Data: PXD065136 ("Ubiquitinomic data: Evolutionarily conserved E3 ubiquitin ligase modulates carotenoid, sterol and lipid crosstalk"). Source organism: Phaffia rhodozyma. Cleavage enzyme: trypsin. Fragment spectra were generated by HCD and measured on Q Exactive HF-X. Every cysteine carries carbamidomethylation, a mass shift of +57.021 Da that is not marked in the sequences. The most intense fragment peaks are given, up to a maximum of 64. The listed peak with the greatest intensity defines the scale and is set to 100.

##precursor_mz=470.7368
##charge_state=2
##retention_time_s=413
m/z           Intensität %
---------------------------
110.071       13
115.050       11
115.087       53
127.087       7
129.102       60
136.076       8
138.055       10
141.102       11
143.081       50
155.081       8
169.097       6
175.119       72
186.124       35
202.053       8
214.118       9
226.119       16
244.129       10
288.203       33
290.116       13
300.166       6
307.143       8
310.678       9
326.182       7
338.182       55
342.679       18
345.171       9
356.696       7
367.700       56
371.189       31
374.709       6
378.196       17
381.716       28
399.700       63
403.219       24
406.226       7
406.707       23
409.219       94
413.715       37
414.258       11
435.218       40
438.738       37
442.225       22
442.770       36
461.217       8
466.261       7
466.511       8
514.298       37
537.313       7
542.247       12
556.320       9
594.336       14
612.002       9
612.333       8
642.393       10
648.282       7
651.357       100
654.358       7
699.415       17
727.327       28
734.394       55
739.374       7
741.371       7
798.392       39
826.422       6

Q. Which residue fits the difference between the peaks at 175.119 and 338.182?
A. gap=163.063; residue=tyrosine (Y); residue mass=163.063

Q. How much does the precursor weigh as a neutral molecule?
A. Using (m/z − 1.00728) × 2, the mass is 939.459 Da.

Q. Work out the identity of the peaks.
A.
175.119  y1
338.182  y2
409.219  y3
651.357  y4
326.182  y4++
798.392  y5
399.700  y5++
435.218  y6++
143.081  b2
290.116  b3
734.394  y5-CH4SO
367.700  y5-CH4SO++
403.219  y6-CH4SO++
226.119  b3-CH4SO
115.087  a2
438.738  precursor-CH4SO++
461.217  int AM[Oxidation]K[GG]
136.076  immonium Y

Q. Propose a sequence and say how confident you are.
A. AAM[Oxidation]K[GG]AYR, near certain